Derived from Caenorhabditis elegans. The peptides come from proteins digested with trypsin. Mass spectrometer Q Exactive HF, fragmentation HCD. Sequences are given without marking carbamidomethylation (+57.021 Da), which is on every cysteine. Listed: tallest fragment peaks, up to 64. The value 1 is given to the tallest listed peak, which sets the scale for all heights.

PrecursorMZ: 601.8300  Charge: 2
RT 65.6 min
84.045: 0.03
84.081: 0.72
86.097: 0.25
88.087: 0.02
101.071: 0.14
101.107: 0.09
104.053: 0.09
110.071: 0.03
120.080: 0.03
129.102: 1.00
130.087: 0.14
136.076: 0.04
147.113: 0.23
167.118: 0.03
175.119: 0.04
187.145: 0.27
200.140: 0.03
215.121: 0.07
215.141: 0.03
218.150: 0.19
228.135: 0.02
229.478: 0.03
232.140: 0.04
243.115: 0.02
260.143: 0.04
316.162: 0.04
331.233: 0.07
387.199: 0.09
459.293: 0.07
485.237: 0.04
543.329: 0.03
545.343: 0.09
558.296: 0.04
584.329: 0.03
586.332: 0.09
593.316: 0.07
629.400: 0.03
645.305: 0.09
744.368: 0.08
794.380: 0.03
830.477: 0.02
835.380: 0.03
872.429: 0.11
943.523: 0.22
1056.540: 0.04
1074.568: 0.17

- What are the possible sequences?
  KMGEQAVQLAK
Reliability: near certain, 99%

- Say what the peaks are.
  84.05 -> Imm-E-18; 84.08 -> Imm-K-17; 86.10 -> Imm-L/I; 101.07 -> Imm-Q; 101.11 -> a1; 104.05 -> Imm-M; 129.10 -> y1-18; 130.09 -> y1-17; 147.11 -> y1; 200.14 -> y2-18; 218.15 -> y2; 243.12 -> b2-17; 260.14 -> b2; 331.23 -> y3; 459.29 -> y4; 593.32 -> prec-17^2+; 629.40 -> y6; 645.31 -> b6; 744.37 -> b7; 872.43 -> b8; 943.52 -> y9; 1056.54 -> b10; 1074.57 -> y10

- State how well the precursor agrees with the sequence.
  The m/z should be 601.8317 in theory, so the error is -2.9 ppm.

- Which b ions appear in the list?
  b2, b6, b7, b8 and b10.

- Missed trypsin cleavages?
  1, on the C-terminal side of K1.

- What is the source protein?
  Propionyl-CoA carboxylase alpha chain, mitochondrial (pcca-1, Q19842), residues 301 to 311.